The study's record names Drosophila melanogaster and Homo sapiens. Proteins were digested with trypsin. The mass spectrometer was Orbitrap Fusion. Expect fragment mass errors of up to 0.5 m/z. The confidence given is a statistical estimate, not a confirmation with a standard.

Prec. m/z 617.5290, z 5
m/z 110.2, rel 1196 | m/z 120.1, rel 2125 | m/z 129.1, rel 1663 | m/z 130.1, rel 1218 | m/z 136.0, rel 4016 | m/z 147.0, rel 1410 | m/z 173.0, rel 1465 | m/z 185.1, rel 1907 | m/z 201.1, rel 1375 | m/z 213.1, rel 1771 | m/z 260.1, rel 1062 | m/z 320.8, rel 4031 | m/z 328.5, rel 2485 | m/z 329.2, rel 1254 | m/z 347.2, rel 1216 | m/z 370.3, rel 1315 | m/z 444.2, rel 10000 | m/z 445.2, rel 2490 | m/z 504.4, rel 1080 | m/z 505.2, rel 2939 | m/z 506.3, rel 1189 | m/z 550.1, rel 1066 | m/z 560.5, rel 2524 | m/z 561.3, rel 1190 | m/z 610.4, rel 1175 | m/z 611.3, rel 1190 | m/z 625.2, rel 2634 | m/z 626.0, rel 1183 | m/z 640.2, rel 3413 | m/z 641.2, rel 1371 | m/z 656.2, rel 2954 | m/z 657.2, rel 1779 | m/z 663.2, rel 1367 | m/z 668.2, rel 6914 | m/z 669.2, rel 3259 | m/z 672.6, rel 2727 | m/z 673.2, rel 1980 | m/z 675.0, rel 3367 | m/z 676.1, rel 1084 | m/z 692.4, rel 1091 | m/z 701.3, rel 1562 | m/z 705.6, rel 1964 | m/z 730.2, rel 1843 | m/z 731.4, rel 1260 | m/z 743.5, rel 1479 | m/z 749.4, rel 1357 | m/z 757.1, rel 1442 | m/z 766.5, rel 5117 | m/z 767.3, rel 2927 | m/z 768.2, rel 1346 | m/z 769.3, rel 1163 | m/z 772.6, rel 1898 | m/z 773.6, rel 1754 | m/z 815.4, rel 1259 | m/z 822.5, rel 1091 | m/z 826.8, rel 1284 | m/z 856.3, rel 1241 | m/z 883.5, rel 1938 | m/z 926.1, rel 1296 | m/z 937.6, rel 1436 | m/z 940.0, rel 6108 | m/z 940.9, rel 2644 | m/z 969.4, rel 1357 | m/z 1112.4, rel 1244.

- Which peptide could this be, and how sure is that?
  SRGFGYVELENREDLIHVLSLPDPSIK
Estimated confidence: 99%
Alternative assignments: none close

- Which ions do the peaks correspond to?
  147.0 y1, 260.1 y2, 347.2 y3, 444.2 y4, 656.2 y6, 856.3 y8, 969.4 y9, 505.2 b5, 668.2 b6, 826.8 b14 2+, 883.5 b15 2+, 940.0 b16 2+, 329.2 y3-H2O, 640.2 a6, 120.1 Imm-F, 136.0 Imm-Y, 445.2 y4 isotope, 506.3 b5 isotope, 669.2 b6 isotope

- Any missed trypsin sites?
  2, on the C-terminal side of R2 and R12.

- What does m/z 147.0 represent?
  The identity of the m/z 147.0 peak is y1: the last residue (K), charge 1+.

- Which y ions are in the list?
  y1, y2, y3, y4, y6, y8 and y9.